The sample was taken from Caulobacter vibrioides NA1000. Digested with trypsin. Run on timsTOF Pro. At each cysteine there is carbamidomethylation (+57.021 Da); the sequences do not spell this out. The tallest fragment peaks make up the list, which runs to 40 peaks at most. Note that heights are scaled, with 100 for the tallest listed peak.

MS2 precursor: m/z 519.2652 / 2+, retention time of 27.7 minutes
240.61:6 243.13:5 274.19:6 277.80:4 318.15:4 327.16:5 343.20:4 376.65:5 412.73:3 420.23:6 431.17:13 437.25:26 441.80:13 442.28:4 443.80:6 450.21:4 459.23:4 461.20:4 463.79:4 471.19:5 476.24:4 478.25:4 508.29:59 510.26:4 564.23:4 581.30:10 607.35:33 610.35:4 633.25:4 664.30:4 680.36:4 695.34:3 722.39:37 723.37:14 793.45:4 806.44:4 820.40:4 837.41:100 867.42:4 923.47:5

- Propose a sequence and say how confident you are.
  1. SLDDVAYVR (99%)

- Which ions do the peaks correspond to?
  m/z 274.19: y2
m/z 420.23: y3-17
m/z 431.17: b4
m/z 437.25: y3
m/z 508.29: y4
m/z 510.26: precursor-18^2+
m/z 607.35: y5
m/z 722.39: y6
m/z 820.40: y7-17
m/z 837.41: y7